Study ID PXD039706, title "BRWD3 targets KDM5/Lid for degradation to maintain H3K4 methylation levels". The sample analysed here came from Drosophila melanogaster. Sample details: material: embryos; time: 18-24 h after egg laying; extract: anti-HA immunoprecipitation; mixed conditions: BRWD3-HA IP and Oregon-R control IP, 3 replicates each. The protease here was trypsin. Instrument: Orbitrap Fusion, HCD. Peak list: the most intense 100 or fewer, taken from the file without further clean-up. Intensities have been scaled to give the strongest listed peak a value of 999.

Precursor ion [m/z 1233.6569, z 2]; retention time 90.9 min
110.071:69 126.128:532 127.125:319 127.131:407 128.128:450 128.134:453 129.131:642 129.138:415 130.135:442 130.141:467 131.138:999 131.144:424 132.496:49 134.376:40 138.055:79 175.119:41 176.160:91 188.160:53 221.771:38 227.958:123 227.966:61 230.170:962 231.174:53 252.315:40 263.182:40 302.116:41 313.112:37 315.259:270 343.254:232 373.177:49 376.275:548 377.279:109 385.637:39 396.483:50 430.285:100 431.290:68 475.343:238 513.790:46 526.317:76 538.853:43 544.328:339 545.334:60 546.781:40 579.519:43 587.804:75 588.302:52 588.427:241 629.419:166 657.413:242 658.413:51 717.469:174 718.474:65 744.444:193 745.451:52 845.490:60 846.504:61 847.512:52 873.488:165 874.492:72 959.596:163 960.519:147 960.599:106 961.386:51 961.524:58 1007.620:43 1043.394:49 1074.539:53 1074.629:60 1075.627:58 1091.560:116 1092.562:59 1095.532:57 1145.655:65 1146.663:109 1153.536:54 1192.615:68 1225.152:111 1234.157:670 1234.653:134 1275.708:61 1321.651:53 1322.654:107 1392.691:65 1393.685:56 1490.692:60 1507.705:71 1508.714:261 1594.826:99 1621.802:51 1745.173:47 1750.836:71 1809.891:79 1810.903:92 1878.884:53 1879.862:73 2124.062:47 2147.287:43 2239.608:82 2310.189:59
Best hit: (tmt)-ISNLSESMTEADLEELVK(tmt), 99%
Mass error: +0.6 ppm | Matched intensity: 77% | Species: Drosophila melanogaster | Order not shown by the fragments: none
Explained peaks: 126.128: tag reporter; 127.125: tag reporter; 127.131: tag reporter; 128.128: tag reporter; 128.134: tag reporter; 129.131: tag reporter; 129.138: tag reporter; 130.135: tag reporter; 130.141: tag reporter; 131.138: tag reporter; 131.144: tag reporter; 230.170: intact tag; 231.174: intact tag M+1; 315.259: a1; 343.254: b1; 376.275: y1; 377.279: y1 M+1; 430.285: b2; 475.343: y2; 526.317: b3-H2O; 544.328: b3; 545.334: b3 M+1; 588.427: y3; 629.419: a4; 657.413: b4; 658.413: b4 M+1; 717.469: y4; 718.474: y4 M+1; 744.444: b5; 745.451: b5 M+1; 845.490: a6; 846.504: y5; 847.512: y5 M+1; 873.488: b6; 874.492: b6 M+1; 959.596: y6; 960.519: b7; 960.599: y6 M+1; 961.524: b7 M+1; 1074.539: b8-NH3; 1074.629: y7; 1075.627: y7 M+1; 1091.560: b8; 1092.562: b8 M+1; 1145.655: y8; 1192.615: b9; 1225.152: precursor-NH3²⁺; 1321.651: b10; 1392.691: b11; 1393.685: b11 M+1; 1490.692: b12-NH3; 1507.705: b12; 1809.891: y14; 1810.903: y14 M+1; 1878.884: b15; 2124.062: y17